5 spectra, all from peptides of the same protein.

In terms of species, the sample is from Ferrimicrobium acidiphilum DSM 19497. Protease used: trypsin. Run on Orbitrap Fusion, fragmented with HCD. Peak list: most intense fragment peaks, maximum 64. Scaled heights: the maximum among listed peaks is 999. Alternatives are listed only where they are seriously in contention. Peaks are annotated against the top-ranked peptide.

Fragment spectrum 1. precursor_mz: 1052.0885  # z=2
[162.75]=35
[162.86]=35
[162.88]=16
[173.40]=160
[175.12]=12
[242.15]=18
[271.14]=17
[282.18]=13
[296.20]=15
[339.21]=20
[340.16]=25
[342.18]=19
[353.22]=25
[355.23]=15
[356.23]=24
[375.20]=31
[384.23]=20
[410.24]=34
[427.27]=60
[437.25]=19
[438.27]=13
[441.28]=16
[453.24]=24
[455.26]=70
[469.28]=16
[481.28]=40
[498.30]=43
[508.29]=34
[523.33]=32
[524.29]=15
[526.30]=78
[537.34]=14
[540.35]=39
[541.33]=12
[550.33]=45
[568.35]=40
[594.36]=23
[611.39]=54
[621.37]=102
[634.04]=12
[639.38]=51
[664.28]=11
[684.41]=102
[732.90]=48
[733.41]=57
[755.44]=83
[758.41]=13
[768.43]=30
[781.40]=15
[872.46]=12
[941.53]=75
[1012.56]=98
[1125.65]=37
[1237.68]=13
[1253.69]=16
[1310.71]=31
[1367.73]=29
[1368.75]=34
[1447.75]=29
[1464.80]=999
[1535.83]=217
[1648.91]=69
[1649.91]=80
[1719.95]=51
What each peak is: 175.12 -> y(1), 375.20 -> y(3), 684.41 -> y(6), 755.44 -> y(7), 941.53 -> y(8), 1012.56 -> y(9), 1125.65 -> y(10), 1253.69 -> y(11), 1310.71 -> y(12), 1367.73 -> y(13), 1464.80 -> y(14), 732.90 -> y(14)++, 1535.83 -> y(15), 768.43 -> y(15)++, 1648.91 -> y(16), 1719.95 -> y(17), 271.14 -> b(4), 384.23 -> b(5), 455.26 -> b(6), 568.35 -> b(7), 639.38 -> b(8), 1447.75 -> y(14)-NH3, 437.25 -> b(6)-H2O, 550.33 -> b(7)-H2O, 621.37 -> b(8)-H2O, 356.23 -> a(5), 427.27 -> a(6), 611.39 -> a(8), 242.15 -> QI internal, 282.18 -> LAP internal, 339.21 -> LAPG internal, 340.16 -> PGGQ internal, 353.22 -> ALAP internal, 355.23 -> GLAL internal, 453.24 -> PGGQI internal, 733.41 -> y(14)++ isotope, 1649.91 -> y(16) isotope
Candidate sequences:
1. GGVGLALAPGGQIAWAPVIAER (firm)

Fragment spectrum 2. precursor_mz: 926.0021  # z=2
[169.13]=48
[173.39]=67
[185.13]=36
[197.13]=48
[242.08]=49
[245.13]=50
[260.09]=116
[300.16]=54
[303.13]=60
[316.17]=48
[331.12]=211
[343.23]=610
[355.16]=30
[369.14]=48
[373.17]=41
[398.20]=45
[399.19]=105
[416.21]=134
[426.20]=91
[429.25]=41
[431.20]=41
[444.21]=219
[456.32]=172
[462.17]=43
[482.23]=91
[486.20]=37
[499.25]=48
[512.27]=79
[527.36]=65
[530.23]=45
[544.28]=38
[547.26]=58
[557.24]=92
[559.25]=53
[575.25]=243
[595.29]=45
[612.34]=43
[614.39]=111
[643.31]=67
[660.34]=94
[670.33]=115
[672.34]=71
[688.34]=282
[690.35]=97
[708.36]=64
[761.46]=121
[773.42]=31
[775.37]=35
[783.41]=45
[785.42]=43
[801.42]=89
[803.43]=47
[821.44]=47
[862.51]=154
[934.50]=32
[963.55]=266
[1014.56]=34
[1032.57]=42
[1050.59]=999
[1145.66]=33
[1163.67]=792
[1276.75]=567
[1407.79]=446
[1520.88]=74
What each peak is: 343.23 -> y(3), 456.32 -> y(4), 527.36 -> y(5), 614.39 -> y(6), 761.46 -> y(7), 862.51 -> y(8), 963.55 -> y(9), 1050.59 -> y(10), 1163.67 -> y(11), 1276.75 -> y(12), 1407.79 -> y(13), 1520.88 -> y(14), 260.09 -> b(3), 331.12 -> b(4), 444.21 -> b(5), 575.25 -> b(6), 688.34 -> b(7), 801.42 -> b(8), 1032.57 -> y(10)-H2O, 1145.66 -> y(11)-H2O, 242.08 -> b(3)-H2O, 426.20 -> b(5)-H2O, 557.24 -> b(6)-H2O, 670.33 -> b(7)-H2O, 783.41 -> b(8)-H2O, 303.13 -> a(4), 416.21 -> a(5), 547.26 -> a(6), 660.34 -> a(7), 773.42 -> a(8), 169.13 -> PV-CO internal, 185.13 -> AL internal, 197.13 -> PV internal, 245.13 -> LM internal, 300.16 -> DAL internal, 316.17 -> ALM internal, 429.25 -> ALML internal, 431.20 -> DALM internal
Candidate sequences:
1. GSDALMLISTTFSALPVK (firm)

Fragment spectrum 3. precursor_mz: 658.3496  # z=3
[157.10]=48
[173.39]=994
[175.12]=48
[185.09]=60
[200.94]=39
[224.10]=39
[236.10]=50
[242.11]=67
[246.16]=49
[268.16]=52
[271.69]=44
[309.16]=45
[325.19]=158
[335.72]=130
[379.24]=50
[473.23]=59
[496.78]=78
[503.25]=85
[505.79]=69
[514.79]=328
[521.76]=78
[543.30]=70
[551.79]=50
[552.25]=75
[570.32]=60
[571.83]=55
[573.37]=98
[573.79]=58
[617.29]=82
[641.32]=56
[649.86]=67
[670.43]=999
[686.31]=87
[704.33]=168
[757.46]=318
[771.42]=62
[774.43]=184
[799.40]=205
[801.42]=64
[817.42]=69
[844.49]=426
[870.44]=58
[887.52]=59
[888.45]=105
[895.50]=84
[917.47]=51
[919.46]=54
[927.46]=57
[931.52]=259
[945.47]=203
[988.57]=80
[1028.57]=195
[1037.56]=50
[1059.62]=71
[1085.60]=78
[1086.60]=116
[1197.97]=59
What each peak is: 175.12 -> y(1), 246.16 -> y(2), 573.37 -> y(5), 670.43 -> y(6), 335.72 -> y(6)++, 757.46 -> y(7), 844.49 -> y(8), 931.52 -> y(9), 1028.57 -> y(10), 514.79 -> y(10)++, 1085.60 -> y(11), 543.30 -> y(11)++, 325.19 -> b(3), 617.29 -> b(5), 704.33 -> b(6), 817.42 -> b(7), 888.45 -> b(8), 945.47 -> b(9), 505.79 -> y(10)-H2O++, 686.31 -> b(6)-H2O, 799.40 -> b(7)-H2O, 870.44 -> b(8)-H2O, 927.46 -> b(9)-H2O, 917.47 -> a(9), 157.10 -> PS-CO internal, 185.09 -> PS internal, 224.10 -> GPS-H2O internal, 242.11 -> GPS internal, 503.25 -> PIYE internal
Candidate sequences:
1. NPIYESLAGPSSSPTLLAR (firm)

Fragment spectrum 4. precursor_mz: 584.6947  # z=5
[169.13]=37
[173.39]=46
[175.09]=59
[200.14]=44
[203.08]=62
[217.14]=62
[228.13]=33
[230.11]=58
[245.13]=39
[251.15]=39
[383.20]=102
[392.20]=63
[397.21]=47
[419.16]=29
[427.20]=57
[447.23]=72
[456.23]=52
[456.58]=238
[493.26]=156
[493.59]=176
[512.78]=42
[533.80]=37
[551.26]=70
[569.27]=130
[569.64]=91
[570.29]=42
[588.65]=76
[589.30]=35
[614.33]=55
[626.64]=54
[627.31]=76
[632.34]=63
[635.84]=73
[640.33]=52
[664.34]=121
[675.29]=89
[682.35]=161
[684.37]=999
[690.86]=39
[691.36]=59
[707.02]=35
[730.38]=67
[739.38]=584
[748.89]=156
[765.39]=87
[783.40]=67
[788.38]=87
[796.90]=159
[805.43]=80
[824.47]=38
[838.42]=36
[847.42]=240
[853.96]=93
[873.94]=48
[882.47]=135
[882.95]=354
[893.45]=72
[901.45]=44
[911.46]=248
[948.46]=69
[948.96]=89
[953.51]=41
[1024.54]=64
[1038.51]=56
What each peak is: 675.29 -> y(6), 788.38 -> y(7), 901.45 -> y(8), 1038.51 -> y(9), 640.33 -> y(11)++, 690.86 -> y(12)++, 739.38 -> y(13)++, 493.26 -> y(13)+++, 796.90 -> y(14)++, 847.42 -> y(15)++, 882.95 -> y(16)++, 948.46 -> y(17)++, 251.15 -> b(2), 569.27 -> b(6), 682.35 -> b(7), 783.40 -> b(8), 392.20 -> b(8)++, 911.46 -> b(9), 456.23 -> b(9)++, 1024.54 -> b(10), 512.78 -> b(10)++, 664.34 -> b(13)++, 730.38 -> y(13)-H2O++, 838.42 -> y(15)-H2O++, 873.94 -> y(16)-H2O++, 551.26 -> b(6)-H2O, 765.39 -> b(8)-H2O, 383.20 -> b(8)-H2O++, 893.45 -> b(9)-H2O, 447.23 -> b(9)-H2O++, 175.09 -> MA-CO internal, 203.08 -> MA internal, 217.14 -> IM-CO internal, 230.11 -> TQ internal, 245.13 -> IM internal, 419.16 -> MATD internal, 493.59 -> y(13)+++ isotope, 691.36 -> y(12)++ isotope, 948.96 -> y(17)++ isotope
Candidate sequences:
1. IHSSGSITQIMATDPTLQHLLSSGHC(cam)K (firm)

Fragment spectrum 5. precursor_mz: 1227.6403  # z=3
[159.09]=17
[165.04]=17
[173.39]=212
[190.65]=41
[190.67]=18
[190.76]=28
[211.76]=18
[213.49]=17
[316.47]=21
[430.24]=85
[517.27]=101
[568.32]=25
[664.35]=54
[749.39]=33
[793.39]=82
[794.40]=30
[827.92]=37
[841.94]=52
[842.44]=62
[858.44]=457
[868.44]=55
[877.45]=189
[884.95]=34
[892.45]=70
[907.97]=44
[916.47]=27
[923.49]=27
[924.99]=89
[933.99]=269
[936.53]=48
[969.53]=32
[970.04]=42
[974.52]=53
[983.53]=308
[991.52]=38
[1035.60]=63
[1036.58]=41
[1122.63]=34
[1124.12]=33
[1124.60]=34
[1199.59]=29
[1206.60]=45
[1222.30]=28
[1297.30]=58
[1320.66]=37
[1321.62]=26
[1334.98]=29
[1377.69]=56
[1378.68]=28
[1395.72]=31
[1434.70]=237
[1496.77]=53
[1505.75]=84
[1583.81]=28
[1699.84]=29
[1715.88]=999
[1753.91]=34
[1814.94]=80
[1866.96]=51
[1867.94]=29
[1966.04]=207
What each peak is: 430.24 -> y(4), 517.27 -> y(5), 664.35 -> y(6), 793.39 -> y(7), 892.45 -> y(8), 991.52 -> y(9), 1206.60 -> y(11), 1320.66 -> y(12), 1377.69 -> y(13), 1434.70 -> y(14), 1505.75 -> y(15), 1715.88 -> y(17), 858.44 -> y(17)++, 1814.94 -> y(18), 907.97 -> y(18)++, 568.32 -> b(6), 936.53 -> b(10), 1035.60 -> b(11), 1122.63 -> b(12), 1496.77 -> b(16), 841.94 -> b(17)++, 877.45 -> b(18)++, 1866.96 -> b(19), 933.99 -> b(19)++, 1966.04 -> b(20), 983.53 -> b(20)++, 1124.12 -> b(23)++, 868.44 -> b(18)-H2O++, 924.99 -> b(19)-H2O++, 974.52 -> b(20)-H2O++, 159.09 -> imm. W, 842.44 -> b(17)++ isotope
Candidate sequences:
1. GRPVASPSLAVSSTGEWALVPLAGGNSQVVEFSPTGR (firm)

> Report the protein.
Lipoprotein LpqB (FEAC_19450, A0A0D8FST7).

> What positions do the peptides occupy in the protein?
GGVGLALAPGGQIAWAPVIAER (86-107), IHSSGSITQIMATDPTLQHLLSSGHCK (165-191), NPIYESLAGPSSSPTLLAR (192-210), GSDALMLISTTFSALPVK (266-283), GRPVASPSLAVSSTGEWALVPLAGGNSQVVEFSPTGR (286-322).

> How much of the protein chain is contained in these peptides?
32% of the sequence (123 out of 380 residues).